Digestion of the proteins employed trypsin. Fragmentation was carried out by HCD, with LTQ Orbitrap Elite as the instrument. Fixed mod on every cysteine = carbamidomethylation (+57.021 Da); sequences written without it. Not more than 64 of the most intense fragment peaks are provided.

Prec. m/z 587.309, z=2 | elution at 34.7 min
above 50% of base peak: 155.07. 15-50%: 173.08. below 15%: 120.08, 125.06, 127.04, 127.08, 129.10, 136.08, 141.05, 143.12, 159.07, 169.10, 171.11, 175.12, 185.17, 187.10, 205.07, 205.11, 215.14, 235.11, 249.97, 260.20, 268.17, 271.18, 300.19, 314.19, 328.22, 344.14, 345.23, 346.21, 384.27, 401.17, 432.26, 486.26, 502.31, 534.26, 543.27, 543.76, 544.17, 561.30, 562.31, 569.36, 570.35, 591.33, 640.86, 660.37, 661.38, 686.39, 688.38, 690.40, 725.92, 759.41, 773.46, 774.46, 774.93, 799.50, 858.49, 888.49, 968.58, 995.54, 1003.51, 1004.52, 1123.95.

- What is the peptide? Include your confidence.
  AVDDLVESVAR, confident

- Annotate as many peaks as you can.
  143.12 = a2 | 171.11 = b2 | 175.12 = y1 | 344.14 = internal DDL | 345.23 = y3 | 401.17 = b4 | 432.26 = y4 | 561.30 = y5 | 660.37 = y6 | 773.46 = y7 | 888.49 = y8 | 1003.51 = y9